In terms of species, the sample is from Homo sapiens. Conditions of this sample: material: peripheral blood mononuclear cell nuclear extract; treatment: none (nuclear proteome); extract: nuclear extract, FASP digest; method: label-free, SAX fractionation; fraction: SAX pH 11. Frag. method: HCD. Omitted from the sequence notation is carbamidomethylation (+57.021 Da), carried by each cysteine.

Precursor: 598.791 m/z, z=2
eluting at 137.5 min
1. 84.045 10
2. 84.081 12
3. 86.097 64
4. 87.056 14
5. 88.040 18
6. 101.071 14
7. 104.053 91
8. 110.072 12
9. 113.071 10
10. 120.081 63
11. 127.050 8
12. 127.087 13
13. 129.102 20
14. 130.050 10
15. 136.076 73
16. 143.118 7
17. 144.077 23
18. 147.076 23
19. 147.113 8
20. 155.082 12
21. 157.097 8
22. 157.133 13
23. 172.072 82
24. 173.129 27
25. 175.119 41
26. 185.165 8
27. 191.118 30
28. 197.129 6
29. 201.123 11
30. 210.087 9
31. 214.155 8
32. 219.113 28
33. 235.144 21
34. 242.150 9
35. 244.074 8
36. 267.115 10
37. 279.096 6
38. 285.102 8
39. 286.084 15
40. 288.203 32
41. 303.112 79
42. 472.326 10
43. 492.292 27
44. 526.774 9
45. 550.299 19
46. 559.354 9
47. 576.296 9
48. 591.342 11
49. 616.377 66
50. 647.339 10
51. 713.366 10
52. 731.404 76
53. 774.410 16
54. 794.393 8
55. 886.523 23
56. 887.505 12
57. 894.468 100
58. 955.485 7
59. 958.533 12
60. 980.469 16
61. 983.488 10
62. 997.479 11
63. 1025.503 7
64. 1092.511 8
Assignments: y1 (175.119); y2 (288.203); y4 (472.326); y5 (559.354); y6 (616.377); y7 (731.404); y8 (894.468); y9 (1025.503); b2 (172.072); b3 (303.112); b3-H2O (285.102); b3-NH3 (286.084); a1 (87.056); a2 (144.077); internal YD (279.096); imm. L/I (86.097); imm. D (88.040); imm. M (104.053); imm. Y (136.076)
Possible sequences:
- NGMYDGSALIR: 99%
Calculated mass: 1195.5656 Da
Matched intensity: 56%
Bonds covered: 8 of 10
Source protein: Chromodomain-helicase-DNA-binding protein 4 (CHD4, Q14839)
Species: Homo sapiens
Order not fixed by the main ion series: N1-G2, A8-L9